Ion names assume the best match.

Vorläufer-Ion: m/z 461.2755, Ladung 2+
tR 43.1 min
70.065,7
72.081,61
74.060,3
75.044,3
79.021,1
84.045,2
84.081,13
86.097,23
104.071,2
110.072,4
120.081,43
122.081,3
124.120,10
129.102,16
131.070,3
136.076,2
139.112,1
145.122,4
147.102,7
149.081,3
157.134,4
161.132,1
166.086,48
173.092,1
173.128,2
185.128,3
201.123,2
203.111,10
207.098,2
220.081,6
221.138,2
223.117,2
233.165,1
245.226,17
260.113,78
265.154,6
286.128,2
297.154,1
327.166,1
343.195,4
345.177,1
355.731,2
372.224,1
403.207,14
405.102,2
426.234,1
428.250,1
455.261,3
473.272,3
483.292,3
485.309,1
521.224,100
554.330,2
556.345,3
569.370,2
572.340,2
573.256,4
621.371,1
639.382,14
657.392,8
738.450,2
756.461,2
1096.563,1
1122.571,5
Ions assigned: 166.086 (y1) | 265.154 (y2) | 185.128 (b2) | 485.309 (b5) | 556.345 (b6) | 657.392 (b7) | 756.461 (b8) | 639.382 (b7-H2O) | 738.450 (b8-H2O) | 157.134 (a2) | 343.195 (int AATV) | 345.177 (int TAAT) | 372.224 (int AKTA) | 72.081 (Imm-V) | 74.060 (Imm-T) | 84.081 (Imm-K-NH3) | 86.097 (Imm-L/I) | 120.081 (Imm-F)
Potential peptides:
* LAKTAATVF	secure
Modified residues: none; Chemical formula: C43H72N10O12; Calculated mass: 920.5331 Da; Backbone bonds with an ion: 5 of 8; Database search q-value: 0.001; Protein's organism: Homo sapiens; Observed mass: 920.536 Da

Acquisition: Organisms in this study: Homo sapiens and Human immunodeficiency virus 1. Experimental condition: strain: CD4.221-C*12:02; material: B lymphoblastoid cells; treatment: HIV-1 NL4-3 PolV472A infection; genotype: virus Pol V472A mutant; time: 3 days post infection; extract: HLA class I peptides (W6/32 immunoprecipitation); fraction: even fraction pool. The peptides under study were measured in the absence of a protease digestion step. The spectra were recorded on Q Exactive HF.